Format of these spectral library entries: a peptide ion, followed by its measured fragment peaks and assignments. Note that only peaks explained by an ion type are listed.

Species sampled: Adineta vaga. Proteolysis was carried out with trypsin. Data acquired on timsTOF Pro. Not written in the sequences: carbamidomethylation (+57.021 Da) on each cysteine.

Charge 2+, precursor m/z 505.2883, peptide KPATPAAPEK
226.154 | 2% (b2)
258.145 | 2% (y5++)
276.155 | 1% (y2)
280.167 | 1% (b3-NH3)
297.189 | 1% (b3)
355.198 | 5% (y3-H2O)
370.246 | 2% (a4)
373.210 | 33% (y3)
398.241 | 6% (b4)
438.239 | 4% (PATPA internal)
444.246 | 7% (y4)
509.275 | 6% (PATPAA internal)
515.289 | 2% (y5)
548.322 | 2% (b6-H2O)
566.330 | 7% (b6)
594.326 | 2% (y6-H2O)
609.376 | 2% (a7)
612.336 | 49% (y6)
637.369 | 30% (b7)
695.376 | 2% (y7-H2O)
713.386 | 29% (y7)
734.418 | 3% (b8)
766.411 | 3% (y8-H2O)
784.422 | 38% (y8)
835.468 | 2% (a9)
845.458 | 4% (b9-H2O)
863.465 | 25% (b9)
881.474 | 88% (y9)
1009.572 | 100% (prec)
Posterior probability: 0.99

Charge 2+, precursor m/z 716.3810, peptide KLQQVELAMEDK
353.216 | 1% (b3-NH3)
522.222 | 4% (y4)
579.358 | 1% (b5-H2O)
586.793 | 1% (y10-H2O++)
587.283 | 3% (y10-NH3++)
593.263 | 4% (y5)
597.372 | 2% (b5)
706.346 | 3% (y6)
726.416 | 2% (b6)
835.394 | 6% (y7)
839.500 | 4% (b7)
910.541 | 5% (b8)
934.456 | 5% (y8)
1041.583 | 1% (b9)
1062.514 | 4% (y9)
1170.615 | 3% (b10)
1172.555 | 1% (y10-H2O)
1190.575 | 4% (y10)
1285.644 | 2% (b11)
1303.658 | 2% (y11)
1431.755 | 100% (prec)
Posterior probability: 0.99

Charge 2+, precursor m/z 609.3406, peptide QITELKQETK
214.152 | 4% (a2)
231.097 | 2% (TE internal)
242.188 | 3% (LK internal)
248.160 | 2% (y2)
326.175 | 9% (b3-NH3)
343.199 | 3% (b3)
357.217 | 2% (b6++)
377.203 | 2% (y3)
438.245 | 4% (y7++)
454.231 | 8% (b4-H2O)
472.244 | 7% (b4)
487.253 | 11% (y4-H2O)
488.239 | 8% (y4-NH3)
505.262 | 15% (y4)
527.780 | 3% (b9-NH3++)
545.312 | 11% (y9++)
567.310 | 12% (b5-H2O)
568.300 | 5% (b5-NH3)
600.335 | 100% (prec-H2O++)
633.360 | 29% (y5)
746.444 | 29% (y6)
824.458 | 5% (b7-NH3)
858.461 | 5% (y7-NH3)
875.484 | 22% (y7)
952.506 | 17% (b8-H2O)
958.523 | 12% (y8-H2O)
970.535 | 4% (b8)
976.533 | 49% (y8)
1053.558 | 4% (b9-H2O)
1089.615 | 10% (y9)
1217.679 | 56% (prec)
Posterior probability: 0.99

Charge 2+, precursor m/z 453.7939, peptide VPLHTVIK
239.115 | 3% (HT internal)
251.150 | 5% (LH internal)
260.198 | 4% (y2)
348.205 | 3% (PLH internal)
352.199 | 2% (LHT internal)
355.731 | 5% (y6++)
359.266 | 8% (y3)
447.266 | 3% (b4)
449.252 | 13% (PLHT internal)
451.269 | 15% (LHTV internal)
460.312 | 23% (y4)
520.324 | 11% (a5)
530.310 | 32% (b5-H2O)
548.320 | 45% (b5)
597.373 | 59% (y5)
629.380 | 14% (b6-H2O)
647.392 | 7% (b6)
661.401 | 11% (PLHTVI internal)
692.445 | 5% (y6-H2O)
710.455 | 40% (y6)
789.503 | 4% (y7-H2O)
807.511 | 100% (y7)
906.572 | 9% (prec)
Posterior probability: 0.99